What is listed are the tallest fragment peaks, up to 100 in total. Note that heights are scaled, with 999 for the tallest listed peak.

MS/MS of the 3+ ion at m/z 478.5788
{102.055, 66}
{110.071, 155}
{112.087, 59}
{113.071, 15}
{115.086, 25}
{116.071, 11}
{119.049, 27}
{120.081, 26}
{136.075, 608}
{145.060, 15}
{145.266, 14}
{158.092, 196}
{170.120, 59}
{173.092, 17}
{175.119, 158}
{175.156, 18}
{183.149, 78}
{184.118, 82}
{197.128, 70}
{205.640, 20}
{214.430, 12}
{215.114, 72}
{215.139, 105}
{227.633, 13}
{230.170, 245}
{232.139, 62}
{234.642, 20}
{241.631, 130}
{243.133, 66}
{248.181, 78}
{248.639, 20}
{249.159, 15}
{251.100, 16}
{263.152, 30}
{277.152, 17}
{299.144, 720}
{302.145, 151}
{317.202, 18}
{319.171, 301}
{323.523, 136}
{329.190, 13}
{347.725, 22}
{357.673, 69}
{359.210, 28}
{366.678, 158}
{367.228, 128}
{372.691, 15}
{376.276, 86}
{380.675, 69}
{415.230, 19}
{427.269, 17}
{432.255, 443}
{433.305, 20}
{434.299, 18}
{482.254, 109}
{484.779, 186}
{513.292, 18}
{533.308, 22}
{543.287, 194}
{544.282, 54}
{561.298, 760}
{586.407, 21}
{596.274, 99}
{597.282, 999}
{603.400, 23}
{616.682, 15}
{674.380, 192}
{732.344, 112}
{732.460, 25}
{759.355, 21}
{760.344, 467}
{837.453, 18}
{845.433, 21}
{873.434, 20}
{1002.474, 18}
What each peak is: 597.282 is b(3) | 561.298 is y(5) | 299.144 is b(3)^2+ | 136.075 is immonium Y | 760.344 is b(4) | 432.255 is y(4) | 319.171 is y(3) | 230.170 is cleaved tag | 158.092 is y(1)-17 | 543.287 is y(5)-18 | 674.380 is y(6) | 175.119 is y(1) | 110.071 is immonium H | 302.145 is y(3)-17 | 241.631 is b(2)^2+ | 367.228 is b(1) | 482.254 is b(2) | 215.139 is int IE-28 | 184.118 is b(1)^2+ | 215.114 is y(2)-17 | 380.675 is b(4)^2+ | 243.133 is int IE | 102.055 is immonium E | 232.139 is y(2) | 112.087 is immonium R-17 | 845.433 is a(5) | 873.434 is b(5) | 415.230 is y(4)-17 | 1002.474 is b(6) | 277.152 is int YI | 249.159 is int YI-28 | 145.060 is int SG
Potential peptides:
* (tmt)-HDDYIEISGR | 99%
PTMs: a TMT 6/10/11-plex tag on the N-terminus
Molecular formula: C59[13C]4H97N16[15N]O21
Explained intensity: 79%
Backbone bonds with an ion: 9 of 9
Residues whose order the peaks leave open: none

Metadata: The specimen is from Qipengyuania flava. Experimental condition: strain: 21-3; genome: CP032228; material: cells; genotype: wild type; medium: 2216E marine broth in artificial seawater. Protease: trypsin. Instrument: Q Exactive Plus (fragmentation by HCD).